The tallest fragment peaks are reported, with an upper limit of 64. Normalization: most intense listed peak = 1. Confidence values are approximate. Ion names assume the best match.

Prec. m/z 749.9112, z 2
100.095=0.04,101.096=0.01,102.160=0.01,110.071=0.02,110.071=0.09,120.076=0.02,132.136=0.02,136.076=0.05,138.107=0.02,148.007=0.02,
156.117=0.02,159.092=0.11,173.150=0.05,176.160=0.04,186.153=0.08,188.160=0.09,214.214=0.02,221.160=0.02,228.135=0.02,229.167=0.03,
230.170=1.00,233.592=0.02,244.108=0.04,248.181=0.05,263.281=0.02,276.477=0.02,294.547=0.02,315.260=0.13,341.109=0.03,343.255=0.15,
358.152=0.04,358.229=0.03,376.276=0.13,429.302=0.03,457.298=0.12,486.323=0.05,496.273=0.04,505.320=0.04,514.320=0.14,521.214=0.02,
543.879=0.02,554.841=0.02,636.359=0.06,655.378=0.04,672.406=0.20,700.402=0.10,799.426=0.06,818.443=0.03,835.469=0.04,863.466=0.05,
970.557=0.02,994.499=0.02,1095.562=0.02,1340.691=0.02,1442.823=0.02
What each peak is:
- y1, 376.276
- y2, 505.320
- y3, 636.359
- y4, 799.426
- b1, 343.255
- b2, 457.298
- b3, 514.320
- b4, 700.402
- b5, 863.466
- b6, 994.499
- a1, 315.260
- a2, 429.302
- a3, 486.323
- a4, 672.406
- a5, 835.469
- internal-NGW, 358.152
- internal-NGWY, 521.214
- imm Y, 136.076
- imm W, 159.092
- intact tag, 230.170
Candidate: (tmt)-LNGWYMEK(tmt) - firm
PTMs: a TMT 6/10/11-plex tag on the N-terminus and a TMT 6/10/11-plex tag on K8
Chemical formula: C64[13C]8H109N13[15N]2O17S
Calculated mass: 1497.8056 Da
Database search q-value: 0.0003
From protein: Proteasome adapter and scaffold protein ECM29 (ECPAS, Q5VYK3)
Precursor neutral mass: 1497.808 Da
Residues whose order the peaks leave open: none

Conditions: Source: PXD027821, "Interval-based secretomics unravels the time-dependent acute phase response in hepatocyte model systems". Organism: Homo sapiens. Conditions of this sample: material: secretome (cell culture supernatant). Digested with trypsin. The instrument in this experiment was Q Exactive.